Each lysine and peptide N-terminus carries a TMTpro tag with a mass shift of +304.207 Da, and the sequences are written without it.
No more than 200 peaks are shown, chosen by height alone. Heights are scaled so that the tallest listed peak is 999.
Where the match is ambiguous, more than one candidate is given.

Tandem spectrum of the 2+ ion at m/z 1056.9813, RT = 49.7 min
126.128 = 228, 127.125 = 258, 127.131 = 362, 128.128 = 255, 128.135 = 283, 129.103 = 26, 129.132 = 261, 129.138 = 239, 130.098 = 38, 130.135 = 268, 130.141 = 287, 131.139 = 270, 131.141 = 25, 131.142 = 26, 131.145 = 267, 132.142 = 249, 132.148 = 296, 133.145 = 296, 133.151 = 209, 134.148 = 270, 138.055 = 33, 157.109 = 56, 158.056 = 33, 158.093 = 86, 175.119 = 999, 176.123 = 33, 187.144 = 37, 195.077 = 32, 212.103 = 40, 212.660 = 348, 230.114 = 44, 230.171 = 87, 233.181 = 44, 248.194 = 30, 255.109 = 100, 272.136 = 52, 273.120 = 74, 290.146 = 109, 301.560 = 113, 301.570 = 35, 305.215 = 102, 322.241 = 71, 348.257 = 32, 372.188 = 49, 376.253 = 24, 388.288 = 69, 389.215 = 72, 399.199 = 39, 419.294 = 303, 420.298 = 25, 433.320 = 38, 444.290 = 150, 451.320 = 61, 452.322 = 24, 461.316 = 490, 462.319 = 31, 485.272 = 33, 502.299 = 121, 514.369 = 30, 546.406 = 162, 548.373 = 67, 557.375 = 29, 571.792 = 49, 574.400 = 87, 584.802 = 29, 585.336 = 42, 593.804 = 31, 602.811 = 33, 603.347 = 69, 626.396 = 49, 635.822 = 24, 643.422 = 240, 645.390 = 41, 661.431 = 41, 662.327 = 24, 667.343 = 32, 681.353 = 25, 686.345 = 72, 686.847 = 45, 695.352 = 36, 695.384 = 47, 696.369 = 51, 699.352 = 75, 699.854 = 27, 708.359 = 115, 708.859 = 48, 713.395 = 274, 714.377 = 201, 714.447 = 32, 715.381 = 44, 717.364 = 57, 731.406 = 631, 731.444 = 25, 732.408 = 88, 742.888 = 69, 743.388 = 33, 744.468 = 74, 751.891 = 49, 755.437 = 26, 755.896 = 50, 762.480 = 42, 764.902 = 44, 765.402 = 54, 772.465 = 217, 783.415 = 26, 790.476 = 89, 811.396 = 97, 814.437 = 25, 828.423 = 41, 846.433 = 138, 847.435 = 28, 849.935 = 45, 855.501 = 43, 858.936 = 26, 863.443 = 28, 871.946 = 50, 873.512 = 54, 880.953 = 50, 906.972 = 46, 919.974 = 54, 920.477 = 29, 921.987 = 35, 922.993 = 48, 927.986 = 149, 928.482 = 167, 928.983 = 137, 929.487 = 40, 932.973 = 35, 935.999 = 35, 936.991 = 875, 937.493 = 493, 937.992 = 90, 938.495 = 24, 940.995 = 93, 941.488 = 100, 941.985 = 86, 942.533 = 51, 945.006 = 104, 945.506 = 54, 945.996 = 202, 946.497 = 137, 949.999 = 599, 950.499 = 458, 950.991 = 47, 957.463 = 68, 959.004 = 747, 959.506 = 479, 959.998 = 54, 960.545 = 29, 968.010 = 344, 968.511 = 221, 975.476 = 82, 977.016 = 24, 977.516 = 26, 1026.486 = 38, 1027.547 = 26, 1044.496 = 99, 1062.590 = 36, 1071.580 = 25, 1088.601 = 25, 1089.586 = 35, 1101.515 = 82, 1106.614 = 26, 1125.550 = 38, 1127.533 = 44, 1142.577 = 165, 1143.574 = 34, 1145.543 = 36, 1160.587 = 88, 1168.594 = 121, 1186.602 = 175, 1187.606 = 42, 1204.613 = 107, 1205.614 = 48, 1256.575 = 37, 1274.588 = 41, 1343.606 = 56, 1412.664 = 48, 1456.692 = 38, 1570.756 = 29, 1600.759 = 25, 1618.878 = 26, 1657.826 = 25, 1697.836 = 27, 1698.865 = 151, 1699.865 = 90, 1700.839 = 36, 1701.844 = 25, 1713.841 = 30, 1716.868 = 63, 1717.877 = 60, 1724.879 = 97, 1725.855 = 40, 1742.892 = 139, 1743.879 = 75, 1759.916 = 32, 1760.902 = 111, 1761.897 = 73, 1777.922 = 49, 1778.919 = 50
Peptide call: RIS(+79.97)ETS(+79.97)EDQTLVDR 90%; RISET(+79.97)S(+79.97)EDQTLVDR 10%
PTMs: phosphorylation on S3 and phosphorylation on S6
Calculated monoisotopic mass: 2111.9462 Da
Precursor mass error: +0.9 ppm
Bonds covered: 10 of 13
Protein's organism: Mus musculus
Ion assignments, assuming the first: 175.119 = y1, 290.146 = y2, 389.215 = y3, 502.299 = y4, 603.347 = y5, 731.406 = y6, 846.433 = y7, 975.476 = y8, 461.316 = b1, 574.400 = b2, 157.109 = y1-H2O, 158.093 = y1-NH3, 272.136 = y2-H2O, 273.120 = y2-NH3, 372.188 = y3-NH3, 485.272 = y4-NH3, 585.336 = y5-H2O, 714.377 = y6-NH3, 828.423 = y7-H2O, 957.463 = y8-H2O, 1044.496 = y9-H3PO4, 1145.543 = y10-H3PO4, 1274.588 = y11-H3PO4, 557.375 = b2-NH3, 643.422 = b3-H3PO4, 772.465 = b4-H3PO4, 873.512 = b5-H3PO4, 1725.855 = b12-H3PO4, 433.320 = a1, 546.406 = a2, 305.215 = intact tag, 126.128 = reporter, 127.125 = reporter, 127.131 = reporter, 128.128 = reporter, 128.135 = reporter, 129.132 = reporter, 129.138 = reporter, 130.135 = reporter, 130.141 = reporter, 131.139 = reporter, 131.141 = reporter, 131.142 = reporter, 131.145 = reporter, 132.142 = reporter, 132.148 = reporter, 133.145 = reporter, 133.151 = reporter, 134.148 = reporter, 176.123 = y1 isotope, 462.319 = b1 isotope, 715.381 = y6-NH3 isotope, 732.408 = y6 isotope, 847.435 = y7 isotope

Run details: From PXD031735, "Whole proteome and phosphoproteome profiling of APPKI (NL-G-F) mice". The sample comes from Mus musculus. Sample details: material: brain. Protein cleavage by trypsin. MS2 spectra: HCD, acquired on Q Exactive HF.